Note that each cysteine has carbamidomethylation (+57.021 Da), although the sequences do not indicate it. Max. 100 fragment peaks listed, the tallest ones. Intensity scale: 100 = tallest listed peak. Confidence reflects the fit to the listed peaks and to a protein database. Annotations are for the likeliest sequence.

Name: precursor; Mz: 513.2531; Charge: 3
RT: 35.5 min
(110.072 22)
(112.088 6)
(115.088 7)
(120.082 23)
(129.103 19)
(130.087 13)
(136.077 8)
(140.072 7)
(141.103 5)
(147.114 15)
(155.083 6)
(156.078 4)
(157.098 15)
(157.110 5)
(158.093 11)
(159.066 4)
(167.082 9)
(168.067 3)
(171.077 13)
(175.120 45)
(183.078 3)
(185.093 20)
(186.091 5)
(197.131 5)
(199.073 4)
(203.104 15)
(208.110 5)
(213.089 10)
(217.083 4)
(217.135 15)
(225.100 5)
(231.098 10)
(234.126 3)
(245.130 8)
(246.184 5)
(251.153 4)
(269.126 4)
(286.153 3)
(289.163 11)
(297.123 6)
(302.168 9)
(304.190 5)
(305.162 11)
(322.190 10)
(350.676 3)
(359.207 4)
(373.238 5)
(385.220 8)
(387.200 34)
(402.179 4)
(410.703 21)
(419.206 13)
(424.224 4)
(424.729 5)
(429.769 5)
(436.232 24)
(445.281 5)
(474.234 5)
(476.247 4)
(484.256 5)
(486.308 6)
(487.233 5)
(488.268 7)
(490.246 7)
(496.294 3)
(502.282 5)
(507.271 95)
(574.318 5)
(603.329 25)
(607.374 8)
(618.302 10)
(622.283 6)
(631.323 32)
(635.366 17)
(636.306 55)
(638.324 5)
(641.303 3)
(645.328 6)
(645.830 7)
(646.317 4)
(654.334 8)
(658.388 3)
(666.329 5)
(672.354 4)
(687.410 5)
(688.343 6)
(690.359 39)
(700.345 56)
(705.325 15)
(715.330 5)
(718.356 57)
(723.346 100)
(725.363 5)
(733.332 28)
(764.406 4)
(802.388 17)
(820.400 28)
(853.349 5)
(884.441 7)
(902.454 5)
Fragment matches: 175.120 = y1; 322.190 = y2; 436.232 = y3; 507.271 = y4; 723.346 = y6; 820.400 = y7; 410.703 = y7 2+; 654.334 = y11 2+; 231.098 = b2; 387.200 = b3; 484.256 = b4; 631.323 = b5; 718.356 = b6; 157.110 = y1-H2O; 158.093 = y1-NH3; 305.162 = y2-NH3; 419.206 = y3-NH3; 490.246 = y4-NH3; 618.302 = y5-H2O; 802.388 = y7-H2O; 645.328 = y11-H2O 2+; 213.089 = b2-H2O; 700.345 = b6-H2O; 350.676 = b6-H2O 2+; 203.104 = a2; 359.207 = a3; 603.329 = a5; 690.359 = a6; 157.098 = int(SP-CO); 167.082 = int(SP-H2O); 185.093 = int(SP); 199.073 = int(SE-H2O); 217.083 = int(SE); 217.135 = int(PF-CO); 245.130 = int(PF); 286.153 = int(ER); 488.268 = int(RPFS); 112.088 = imm. R-NH3; 120.082 = imm. F; 645.830 = y11-H2O 2+ isotope
Peptide call: TERPFSPSEANFR [confident]
Error: +3.5 ppm | Bond coverage: 10 of 12 | Source protein: Aminopeptidase O (AOPEP, Q8N6M6) | Precursor neutral mass: 1536.737 Da | Order not fixed by the main ion series: T1-E2, S8-E9

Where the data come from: Sample origin: Homo sapiens. These are HCD spectra.